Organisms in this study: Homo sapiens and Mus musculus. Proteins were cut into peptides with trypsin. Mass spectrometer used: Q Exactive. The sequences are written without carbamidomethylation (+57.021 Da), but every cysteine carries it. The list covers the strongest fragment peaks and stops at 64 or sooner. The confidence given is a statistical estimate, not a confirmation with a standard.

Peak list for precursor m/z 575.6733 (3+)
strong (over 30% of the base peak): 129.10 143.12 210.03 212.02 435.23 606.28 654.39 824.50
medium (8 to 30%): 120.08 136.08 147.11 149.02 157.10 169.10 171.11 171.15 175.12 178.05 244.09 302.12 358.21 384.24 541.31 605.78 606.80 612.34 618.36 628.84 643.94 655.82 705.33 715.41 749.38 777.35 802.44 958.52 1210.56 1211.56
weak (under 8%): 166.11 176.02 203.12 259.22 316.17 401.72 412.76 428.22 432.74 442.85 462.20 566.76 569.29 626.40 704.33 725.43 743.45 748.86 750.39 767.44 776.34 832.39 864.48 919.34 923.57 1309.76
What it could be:
* REAALILGVSPTANKGK, very high, 99%
Mods: none; Calculated monoisotopic mass: 1723.9945 Da; Precursor mass error: +2.1 ppm; Cleavages seen: 9 of 16; Neutral mass: 1723.998 Da
Peaks accounted for: 129.10 = y1-18; 147.11 = y1; 358.21 = y7^2+; 384.24 = b7^2+; 401.72 = y8^2+; 412.76 = b8^2+; 428.22 = b4; 541.31 = b5; 618.36 = y6; 626.40 = a6; 654.39 = b6; 715.41 = y7; 802.44 = y8; 824.50 = b8; 923.57 = b9; 958.52 = y10